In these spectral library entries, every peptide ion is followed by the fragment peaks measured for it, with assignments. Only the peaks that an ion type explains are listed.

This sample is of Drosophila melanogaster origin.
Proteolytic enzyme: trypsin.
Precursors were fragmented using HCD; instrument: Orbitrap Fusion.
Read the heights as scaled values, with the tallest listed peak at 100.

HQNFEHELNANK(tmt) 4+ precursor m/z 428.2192
110.07 100 imm. H
120.08 20 imm. F
230.17 51 intact tag
239.11 3 int(EH-CO)
248.11 2 b2-H2O
249.10 11 b2-NH3
266.12 12 b2
267.11 8 int(EH)
362.16 7 b3-H2O
376.28 44 y1
380.17 5 b3
388.66 4 b6-NH3++
397.17 39 b6++
452.69 3 b7-H2O++
453.18 2 b7-NH3++
461.69 39 b7++
473.29 13 y2-NH3
490.32 12 y2
494.23 3 int(HELN)
518.24 4 b8++
527.24 3 b4
528.22 3 int(NFEH)
575.26 6 b9++
628.28 3 a5
638.27 3 b5-H2O
639.25 6 b5-NH3
656.28 30 b5
765.34 3 a6
793.34 4 b6
Est. probability: 99%